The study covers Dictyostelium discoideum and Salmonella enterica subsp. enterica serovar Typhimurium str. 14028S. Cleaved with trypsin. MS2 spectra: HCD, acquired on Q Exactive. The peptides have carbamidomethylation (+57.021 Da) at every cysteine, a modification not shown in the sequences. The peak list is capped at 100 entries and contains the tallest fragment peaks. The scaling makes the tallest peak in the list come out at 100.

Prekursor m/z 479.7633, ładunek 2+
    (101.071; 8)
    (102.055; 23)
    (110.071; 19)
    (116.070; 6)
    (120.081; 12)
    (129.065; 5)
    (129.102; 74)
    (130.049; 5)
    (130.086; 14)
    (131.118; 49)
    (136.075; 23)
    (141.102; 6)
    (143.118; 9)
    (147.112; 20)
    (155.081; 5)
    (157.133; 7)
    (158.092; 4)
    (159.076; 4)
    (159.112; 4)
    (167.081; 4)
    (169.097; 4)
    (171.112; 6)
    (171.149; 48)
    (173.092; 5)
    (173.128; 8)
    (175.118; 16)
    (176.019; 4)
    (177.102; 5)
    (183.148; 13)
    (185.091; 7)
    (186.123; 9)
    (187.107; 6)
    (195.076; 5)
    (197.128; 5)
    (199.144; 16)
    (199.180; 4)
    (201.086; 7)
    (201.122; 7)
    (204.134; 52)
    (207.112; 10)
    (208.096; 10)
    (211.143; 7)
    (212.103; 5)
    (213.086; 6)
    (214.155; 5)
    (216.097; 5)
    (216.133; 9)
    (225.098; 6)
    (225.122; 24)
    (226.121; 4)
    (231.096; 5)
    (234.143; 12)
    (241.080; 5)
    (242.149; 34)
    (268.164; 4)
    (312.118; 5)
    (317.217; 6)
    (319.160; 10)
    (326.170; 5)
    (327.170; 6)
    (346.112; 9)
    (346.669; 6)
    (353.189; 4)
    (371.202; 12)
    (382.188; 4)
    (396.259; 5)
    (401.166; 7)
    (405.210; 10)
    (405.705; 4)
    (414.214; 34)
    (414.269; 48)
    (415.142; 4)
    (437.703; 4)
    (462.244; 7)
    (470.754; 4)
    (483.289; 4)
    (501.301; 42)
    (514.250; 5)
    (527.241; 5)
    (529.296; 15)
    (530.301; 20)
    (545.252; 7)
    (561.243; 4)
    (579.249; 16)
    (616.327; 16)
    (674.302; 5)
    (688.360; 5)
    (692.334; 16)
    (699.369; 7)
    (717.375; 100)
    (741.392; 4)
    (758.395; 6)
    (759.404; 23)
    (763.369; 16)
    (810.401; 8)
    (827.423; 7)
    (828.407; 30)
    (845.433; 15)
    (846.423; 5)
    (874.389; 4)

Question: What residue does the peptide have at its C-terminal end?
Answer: Lysine, K.

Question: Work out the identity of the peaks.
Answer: imm(Q) (101.07); y1-H2O (129.10); y1-NH3 (130.09); y1 (147.11); y2-H2O (186.12); y2-NH3 (187.11); y2 (204.13); a2 (214.16); b2-NH3 (225.12); b2 (242.15); internal-PIG (268.16); y3 (317.22); b3-NH3 (326.17); y4-H2O (396.26); internal-TDSP (401.17); y8-H2O++ (414.21); y4 (414.27); parent-H2O++ (470.75); y5-H2O (483.29); y5 (501.30); b5-H2O (527.24); b5 (545.25); y6 (616.33); y7-H2O (699.37); y7 (717.38); y8-H2O (827.42); y8-NH3 (828.41); y8 (845.43)

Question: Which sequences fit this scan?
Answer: IQTDSPIGK [99%]